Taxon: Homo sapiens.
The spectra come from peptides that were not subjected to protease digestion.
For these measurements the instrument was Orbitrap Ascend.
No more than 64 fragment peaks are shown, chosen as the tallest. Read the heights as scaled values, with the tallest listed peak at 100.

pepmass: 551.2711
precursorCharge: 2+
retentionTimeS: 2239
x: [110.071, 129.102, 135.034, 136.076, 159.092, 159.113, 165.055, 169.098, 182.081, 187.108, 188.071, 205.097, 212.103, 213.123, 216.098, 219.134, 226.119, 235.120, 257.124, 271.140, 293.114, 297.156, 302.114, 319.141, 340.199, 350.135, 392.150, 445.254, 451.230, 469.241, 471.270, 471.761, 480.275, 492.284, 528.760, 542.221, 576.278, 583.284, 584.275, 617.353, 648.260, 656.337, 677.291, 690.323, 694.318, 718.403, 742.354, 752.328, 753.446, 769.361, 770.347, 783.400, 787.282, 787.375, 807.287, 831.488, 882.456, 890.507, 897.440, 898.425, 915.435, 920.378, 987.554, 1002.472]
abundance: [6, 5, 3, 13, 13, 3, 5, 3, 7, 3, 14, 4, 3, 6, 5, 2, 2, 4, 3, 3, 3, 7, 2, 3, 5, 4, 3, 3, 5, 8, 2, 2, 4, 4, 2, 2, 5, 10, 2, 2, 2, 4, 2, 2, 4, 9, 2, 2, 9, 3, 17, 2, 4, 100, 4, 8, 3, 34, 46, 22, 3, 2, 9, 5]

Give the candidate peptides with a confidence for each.
* VSQPNKENW [99%]

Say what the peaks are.
787.38 -> y6+, 897.44 -> b8+, 770.35 -> y6-NH3+, 159.09 -> imm W, 583.28 -> internal PNKEN, 469.24 -> internal PNKE, 297.16 -> b3-H2O+, 1002.47 -> y8+, 576.28 -> y4+, 340.20 -> internal PNK, 216.10 -> internal SQ, 205.10 -> y1+, 212.10 -> internal PN, 319.14 -> y2+, 187.11 -> b2+, 169.10 -> b2-H2O+, 915.44 -> y7+, 159.11 -> a2+, 769.36 -> y6-H2O+, 690.32 -> y5+, 783.40 -> b7+, 226.12 -> internal QP, 302.11 -> y2-NH3+
Probably co-isolated: AAQITQRKW/2 at m/z 551.31, with 271.14 -> b3+, 617.35 -> y4+, 718.40 -> y5+, 831.49 -> y6+